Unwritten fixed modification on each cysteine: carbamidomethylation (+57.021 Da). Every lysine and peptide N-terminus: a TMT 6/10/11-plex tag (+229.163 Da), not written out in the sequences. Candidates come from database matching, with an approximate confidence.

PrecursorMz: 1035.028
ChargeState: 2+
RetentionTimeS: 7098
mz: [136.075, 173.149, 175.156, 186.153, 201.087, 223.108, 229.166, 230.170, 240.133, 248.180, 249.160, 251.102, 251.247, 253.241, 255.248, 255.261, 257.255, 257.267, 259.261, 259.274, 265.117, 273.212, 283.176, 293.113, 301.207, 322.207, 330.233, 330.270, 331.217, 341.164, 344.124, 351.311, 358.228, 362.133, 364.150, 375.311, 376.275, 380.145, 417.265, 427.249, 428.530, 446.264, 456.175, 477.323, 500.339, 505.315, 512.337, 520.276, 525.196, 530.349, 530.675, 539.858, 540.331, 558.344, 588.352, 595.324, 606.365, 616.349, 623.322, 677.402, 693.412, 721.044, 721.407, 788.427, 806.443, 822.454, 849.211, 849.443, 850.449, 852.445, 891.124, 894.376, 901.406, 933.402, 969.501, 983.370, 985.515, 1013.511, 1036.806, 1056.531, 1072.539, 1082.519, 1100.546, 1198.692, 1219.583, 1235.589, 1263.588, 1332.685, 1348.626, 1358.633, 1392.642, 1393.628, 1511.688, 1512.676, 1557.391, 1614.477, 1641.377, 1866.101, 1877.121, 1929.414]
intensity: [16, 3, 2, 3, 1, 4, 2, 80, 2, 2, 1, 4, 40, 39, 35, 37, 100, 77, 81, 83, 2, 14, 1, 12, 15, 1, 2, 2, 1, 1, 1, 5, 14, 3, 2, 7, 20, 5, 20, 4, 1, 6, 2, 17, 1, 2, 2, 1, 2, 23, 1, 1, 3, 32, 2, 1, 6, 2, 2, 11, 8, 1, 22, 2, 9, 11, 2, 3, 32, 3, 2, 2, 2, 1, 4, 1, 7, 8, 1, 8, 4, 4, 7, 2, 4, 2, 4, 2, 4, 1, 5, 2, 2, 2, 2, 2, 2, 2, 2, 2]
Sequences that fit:
#1 AGSIYEYSYEAETK | confident, 99%
Mods: only the fixed ones
Cleavages seen: 12 of 13
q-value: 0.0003
Source protein: Uncharacterized protein (MGAL_10B051471, A0A8B6DJJ5)
Residues: 43-56
Organism: Mytilus galloprovincialis
Ions assigned:
230.17	cleaved tag
850.45	b6
558.34	b4
530.35	a4
721.41	b5
417.27	a3
376.28	y1
477.32	y2
136.08	Imm-Y
301.21	b1
273.21	a1
358.23	b2
677.40	y4
822.45	a6
806.44	y5
693.41	a5
1013.51	b7
1056.53	y7
1100.55	b8
985.52	a7
606.37	y3
380.15	internal EYS
1392.64	b10
969.50	y6
427.25	b3-H2O
362.13	internal EYS-H2O
540.33	b4-H2O
330.23	a2
588.35	y3-H2O
788.43	y5-H2O
364.15	internal YEA
456.18	internal YEY

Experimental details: The origin of the sample is Mytilus galloprovincialis. Experimental condition: material: oocytes; multiplexed conditions: seawater control, DMSO 1.5 M, ethylene glycol 1.5 M, each cryoprotectant with flash freezing or monitored slow freezing; fraction: 3. Proteins were subjected to digestion with trypsin. For these measurements the instrument was LTQ Orbitrap Elite.